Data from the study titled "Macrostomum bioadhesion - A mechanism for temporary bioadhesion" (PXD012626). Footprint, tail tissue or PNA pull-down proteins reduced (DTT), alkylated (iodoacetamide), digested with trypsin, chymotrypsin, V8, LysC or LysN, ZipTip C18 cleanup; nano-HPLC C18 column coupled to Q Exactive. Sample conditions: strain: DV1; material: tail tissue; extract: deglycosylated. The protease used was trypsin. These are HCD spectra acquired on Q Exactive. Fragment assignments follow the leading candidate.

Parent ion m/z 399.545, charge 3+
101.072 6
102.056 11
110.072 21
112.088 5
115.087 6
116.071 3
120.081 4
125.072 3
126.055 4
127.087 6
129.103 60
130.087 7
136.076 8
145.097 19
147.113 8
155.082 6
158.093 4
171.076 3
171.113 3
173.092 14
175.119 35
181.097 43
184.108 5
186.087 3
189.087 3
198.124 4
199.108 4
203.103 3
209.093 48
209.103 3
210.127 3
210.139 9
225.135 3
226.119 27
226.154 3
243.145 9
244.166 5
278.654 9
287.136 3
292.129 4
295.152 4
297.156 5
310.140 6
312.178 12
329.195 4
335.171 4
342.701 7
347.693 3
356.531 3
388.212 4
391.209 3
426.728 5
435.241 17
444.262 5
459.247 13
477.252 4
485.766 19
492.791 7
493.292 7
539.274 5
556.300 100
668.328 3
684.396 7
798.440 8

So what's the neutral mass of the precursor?
1195.613 Da, which is the difference m/z − 1.00728 multiplied by 3.

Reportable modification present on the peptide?
No modifications to list.

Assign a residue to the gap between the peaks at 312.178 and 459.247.
The spacing of 147.069 matches phenylalanine (F), whose residue mass is 147.068.

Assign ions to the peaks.
y1 175.12
y2 312.18
y3 459.25
y4 556.30
y4(2+) 278.65
y5 684.40
y5(2+) 342.70
y6 798.44
y7(2+) 435.24
y8(2+) 485.77
y9(3+) 356.53
y1-17 158.09
y2-17 295.15
y4-17 539.27
y6-17(2+) 391.21
y7-17(2+) 426.73
y8-17(2+) 477.25
b2-18 209.09
b3-18 310.14
a1 102.06
a2 199.11
int. TA-28 145.10
int. TA-18 155.08
int. TA 173.09
int. AN 186.09
int. KP 226.15
int. NK 243.15
int. TAN 287.14
imm. H 110.07
imm. R-17 112.09
imm. F 120.08

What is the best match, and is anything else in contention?
EPTANKPFHR - 99%